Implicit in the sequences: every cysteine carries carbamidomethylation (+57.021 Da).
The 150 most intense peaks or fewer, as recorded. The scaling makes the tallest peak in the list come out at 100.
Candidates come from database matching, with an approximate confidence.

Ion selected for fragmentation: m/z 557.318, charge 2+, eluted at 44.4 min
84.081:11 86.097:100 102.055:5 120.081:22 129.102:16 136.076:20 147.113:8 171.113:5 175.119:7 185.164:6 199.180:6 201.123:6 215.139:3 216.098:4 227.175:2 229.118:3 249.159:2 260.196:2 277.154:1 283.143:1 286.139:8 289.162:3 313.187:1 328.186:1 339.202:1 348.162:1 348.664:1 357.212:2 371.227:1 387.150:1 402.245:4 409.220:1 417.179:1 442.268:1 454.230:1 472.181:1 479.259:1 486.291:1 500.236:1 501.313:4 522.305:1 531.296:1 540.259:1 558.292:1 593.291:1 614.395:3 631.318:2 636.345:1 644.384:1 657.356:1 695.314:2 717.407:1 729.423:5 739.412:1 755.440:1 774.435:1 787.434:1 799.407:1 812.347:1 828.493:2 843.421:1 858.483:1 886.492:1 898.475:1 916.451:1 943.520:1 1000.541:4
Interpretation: IGDVDIVIGGR
P(correct): 99%
Other possibilities: none found
Molecular formula: C48H84N14O16
Backbone bonds with an ion: 9 of 10
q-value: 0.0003
Order taken from the database: none
Matched peaks: Imm-L/I at 86.097; b2 at 171.113; y1 at 175.119; internal-DI-28 at 201.123; internal-DI at 229.118; b3 at 286.139; y3 at 289.162; internal-VDI at 328.186; internal-GDVD at 387.150; y4 at 402.245; b5 at 500.236; y5 at 501.313; y6 at 614.395; y7 at 729.423; y8 at 828.493; y9 at 943.520; y10 at 1000.541

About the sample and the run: The sample was digested using trypsin. Acquired on Q Exactive HF.